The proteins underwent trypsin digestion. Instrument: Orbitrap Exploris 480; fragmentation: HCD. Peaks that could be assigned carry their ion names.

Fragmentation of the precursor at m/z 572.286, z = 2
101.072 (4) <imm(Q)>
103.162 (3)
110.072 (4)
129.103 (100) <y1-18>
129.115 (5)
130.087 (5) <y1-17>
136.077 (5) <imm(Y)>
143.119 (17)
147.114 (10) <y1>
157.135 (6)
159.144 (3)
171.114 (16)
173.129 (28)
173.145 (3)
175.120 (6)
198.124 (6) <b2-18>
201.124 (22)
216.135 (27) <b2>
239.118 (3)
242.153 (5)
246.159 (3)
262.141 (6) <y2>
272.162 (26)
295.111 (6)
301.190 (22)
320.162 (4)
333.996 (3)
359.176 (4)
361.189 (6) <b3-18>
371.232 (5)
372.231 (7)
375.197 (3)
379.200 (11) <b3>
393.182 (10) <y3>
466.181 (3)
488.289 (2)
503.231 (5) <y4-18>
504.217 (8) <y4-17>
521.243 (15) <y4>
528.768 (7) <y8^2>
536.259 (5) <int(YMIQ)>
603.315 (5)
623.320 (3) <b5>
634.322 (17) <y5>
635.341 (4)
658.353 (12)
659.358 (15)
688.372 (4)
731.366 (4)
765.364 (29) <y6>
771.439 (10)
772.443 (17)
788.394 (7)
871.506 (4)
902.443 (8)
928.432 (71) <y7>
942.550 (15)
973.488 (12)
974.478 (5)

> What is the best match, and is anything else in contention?
* SKYMIQMDK	confident
Further peaks fit a co-eluting peptide: TVAVIGASAAPGK/2 at m/z 571.33, with 201.124: b2 | 272.162: b3 | 301.190: y3 | 371.232: b4 | 658.353: y8 | 771.439: y9